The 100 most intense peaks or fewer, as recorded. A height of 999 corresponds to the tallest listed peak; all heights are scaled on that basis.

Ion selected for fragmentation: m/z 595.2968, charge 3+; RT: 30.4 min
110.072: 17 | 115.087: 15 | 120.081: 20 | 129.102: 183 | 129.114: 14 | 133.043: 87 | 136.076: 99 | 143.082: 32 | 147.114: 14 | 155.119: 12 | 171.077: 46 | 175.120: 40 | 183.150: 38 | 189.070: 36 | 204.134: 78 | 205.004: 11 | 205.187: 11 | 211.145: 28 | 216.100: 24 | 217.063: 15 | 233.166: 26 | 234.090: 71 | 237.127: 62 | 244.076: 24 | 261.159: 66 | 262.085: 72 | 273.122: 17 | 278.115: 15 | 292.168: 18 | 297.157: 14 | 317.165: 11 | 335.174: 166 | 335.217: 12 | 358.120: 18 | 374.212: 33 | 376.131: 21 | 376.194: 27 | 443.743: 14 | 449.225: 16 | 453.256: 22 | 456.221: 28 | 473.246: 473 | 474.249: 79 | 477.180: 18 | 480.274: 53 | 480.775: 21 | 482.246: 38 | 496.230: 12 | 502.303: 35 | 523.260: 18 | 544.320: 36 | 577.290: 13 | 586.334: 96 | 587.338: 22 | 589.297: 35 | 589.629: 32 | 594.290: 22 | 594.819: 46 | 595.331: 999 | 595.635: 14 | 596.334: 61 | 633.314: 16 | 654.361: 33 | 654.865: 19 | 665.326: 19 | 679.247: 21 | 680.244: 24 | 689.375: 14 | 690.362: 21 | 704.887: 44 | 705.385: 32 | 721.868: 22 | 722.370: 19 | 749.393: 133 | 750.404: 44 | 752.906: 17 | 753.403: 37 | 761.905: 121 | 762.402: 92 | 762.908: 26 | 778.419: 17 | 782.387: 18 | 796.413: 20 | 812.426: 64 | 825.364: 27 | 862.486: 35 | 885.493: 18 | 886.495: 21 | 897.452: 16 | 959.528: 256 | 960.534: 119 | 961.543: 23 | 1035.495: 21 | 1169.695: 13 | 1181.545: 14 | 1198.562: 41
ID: C[+57.0215]TNTGYKPLYIPSNR
Confidence in the match: confident
Mods: carbamidomethylation on C1 | Molecular formula: C78H122N22O24S | Theoretical neutral mass: 1782.8723 Da | Share of listed intensity explained: 54% | Bonds covered: 12 of 14 | Species: Homo sapiens | Measured neutral mass: 1782.869 Da | Specificity: one end was not made by the enzyme | Order taken from the database: G5-Y6, S13-N14
Peak identities: y1 175.120, y3 376.194, y4 473.246, y4(2+) 237.127, y5 586.334, y6 749.393, y7 862.486, y8 959.528, y8(2+) 480.274, y9(2+) 544.320, y11(2+) 654.361, y12(2+) 704.887, y13(2+) 761.905, y14(2+) 812.426, b2 262.085, b3 376.131, b4 477.180, b7 825.364, b9 1035.495, b10 1198.562, y4-NH3 456.221, y13-H2O(2+) 752.906, y13-NH3(2+) 753.403, b2-H2O 244.076, b3-H2O 358.120, b6-H2O 679.247, b6-NH3 680.244, b10-NH3 1181.545, a1 133.043, a2 234.090, precursor-H2O(3+) 589.297, int. PL-CO 183.150, int. PL 211.145, int. TN 216.100, int. NTG 273.122, int. YK 292.168, int. PLY 374.212, int. YKPL 502.303, immonium R 129.114, immonium Y 136.076, y4 isotope 474.249, y8(2+) isotope 480.775, y5 isotope 587.338, precursor-H2O(3+) isotope 589.629, y11(2+) isotope 654.865, y12(2+) isotope 705.385, y13(2+) isotope 762.402, y13(2+) 2nd isotope 762.908, y8 isotope 960.534, y8 2nd isotope 961.543

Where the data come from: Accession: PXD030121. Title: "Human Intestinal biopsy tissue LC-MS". Source species: Homo sapiens. Recorded for this sample: material: colon biopsy tissue; clinical group: severe ulcerative colitis; treatment: none (no infliximab history). Digestion protease: trypsin. Instrument and fragmentation method: Orbitrap Exploris 480, HCD.